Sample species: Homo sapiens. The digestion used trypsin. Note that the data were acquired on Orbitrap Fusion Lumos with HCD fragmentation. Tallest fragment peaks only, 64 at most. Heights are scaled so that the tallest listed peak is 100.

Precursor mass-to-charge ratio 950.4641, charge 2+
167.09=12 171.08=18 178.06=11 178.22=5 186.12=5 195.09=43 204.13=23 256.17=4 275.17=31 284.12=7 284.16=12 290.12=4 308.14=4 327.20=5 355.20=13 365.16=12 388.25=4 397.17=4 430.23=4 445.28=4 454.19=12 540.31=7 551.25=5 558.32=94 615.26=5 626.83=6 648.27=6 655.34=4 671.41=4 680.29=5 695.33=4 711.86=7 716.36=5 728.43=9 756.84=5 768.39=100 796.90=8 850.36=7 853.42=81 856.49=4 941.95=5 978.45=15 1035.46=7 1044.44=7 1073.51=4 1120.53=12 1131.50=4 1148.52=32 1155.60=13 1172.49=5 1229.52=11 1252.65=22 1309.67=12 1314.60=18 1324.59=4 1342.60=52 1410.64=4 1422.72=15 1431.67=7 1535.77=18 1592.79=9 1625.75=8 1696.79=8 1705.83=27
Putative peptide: GHP(ox)GP(ox)P(ox)GPP(ox)GEQGLP(ox)GLAGK [75%]; or none of these [25%]
Peak identities: 167.09 -> a2 | 171.08 -> int(P(ox)G) | 186.12 -> y2-H2O | 195.09 -> b2 | 204.13 -> y2 | 275.17 -> y3 | 284.12 -> int(P(ox)GP(ox)) | 284.16 -> int(GLP(ox)) | 290.12 -> b3-H2O | 308.14 -> b3 | 355.20 -> int(P(ox)GLA) | 365.16 -> b4 | 388.25 -> y4 | 397.17 -> int(P(ox)GP(ox)P(ox)) | 445.28 -> y5 | 454.19 -> int(P(ox)GP(ox)P(ox)G) | 551.25 -> int(P(ox)GP(ox)P(ox)GP) | 558.32 -> y6 | 615.26 -> b13++ | 626.83 -> y13++ | 648.27 -> b7 | 655.34 -> y14++ | 671.41 -> y7 | 711.86 -> y15++ | 728.43 -> y8 | 756.84 -> b16++ | 768.39 -> y16++ | 796.90 -> y17++ | 853.42 -> y18++ | 856.49 -> y9 | 941.95 -> prec-NH3++ | 1044.44 -> b11 | 1155.60 -> y12 | 1172.49 -> b12 | 1229.52 -> b13 | 1252.65 -> y13 | 1309.67 -> y14 | 1314.60 -> a14 | 1324.59 -> b14-H2O | 1342.60 -> b14 | 1422.72 -> y15 | 1535.77 -> y16 | 1592.79 -> y17 | 1625.75 -> b17 | 1696.79 -> b18 | 1705.83 -> y18